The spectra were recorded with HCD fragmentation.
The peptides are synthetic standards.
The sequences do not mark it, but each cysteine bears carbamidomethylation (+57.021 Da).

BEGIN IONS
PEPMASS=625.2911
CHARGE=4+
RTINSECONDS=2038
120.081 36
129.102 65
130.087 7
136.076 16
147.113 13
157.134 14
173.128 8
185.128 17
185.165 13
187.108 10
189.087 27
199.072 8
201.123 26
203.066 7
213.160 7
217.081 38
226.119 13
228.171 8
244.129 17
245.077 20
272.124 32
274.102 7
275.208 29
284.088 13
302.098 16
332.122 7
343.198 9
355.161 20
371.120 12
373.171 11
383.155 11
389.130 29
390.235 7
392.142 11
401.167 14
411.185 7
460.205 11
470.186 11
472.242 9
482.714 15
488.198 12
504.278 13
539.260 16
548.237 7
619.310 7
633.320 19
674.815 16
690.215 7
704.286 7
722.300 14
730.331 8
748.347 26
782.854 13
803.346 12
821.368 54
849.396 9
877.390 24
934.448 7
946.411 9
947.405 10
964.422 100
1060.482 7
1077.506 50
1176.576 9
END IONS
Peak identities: 147.113 y(1) +K, 275.208 y(2) +K, 390.235 y(3) +D, 504.278 y(4) +N, 633.320 y(5) +E, 748.347 y(6) +D, 877.390 y(7) +E, 964.422 y(8) +S, 482.714 y(8)++, 1077.506 y(9) +L, 539.260 y(9)++, 1176.576 y(10) +V, 674.815 y(12)++ +GD, 782.854 y(14)++ +SE, 228.171 b(2) +VK, 343.198 b(3) +D, 472.242 b(4) +E, 619.310 b(5) +F, 821.368 b(7) +SD, 411.185 b(7)++, 934.448 b(8) +L, 129.102 y(1)-H2O, 130.087 y(1)-NH3, 187.108 y(3)-NH3++, 244.129 y(4)-NH3++, 730.331 y(6)-H2O, 946.411 y(8)-H2O, 1060.482 y(9)-NH3, 173.128 int LS-CO, 185.165 int VL-CO, 189.087 int SE-CO, 199.072 int SE-H2O, 201.123 int LS, 203.066 int SD, 213.160 int VL, 217.081 int SE, 245.077 int DE, 272.124 int GDV, 274.102 int SEG, 284.088 int EGD-H2O, 302.098 int EGD, 355.161 int KDE-H2O, 373.171 int KDE, 389.130 int SEGD, 392.142 int DEF, 401.167 int EGDV, 120.081 immonium F
Suggested sequence: VKDEFSDLSEGDVLSEDENDKK
Certainty: 0.99
PTMs: none | Calculated monoisotopic mass: 2497.1344 Da | Mass error: +0.4 ppm | Share of listed intensity explained: 83% | Cleavages seen: 17 of 21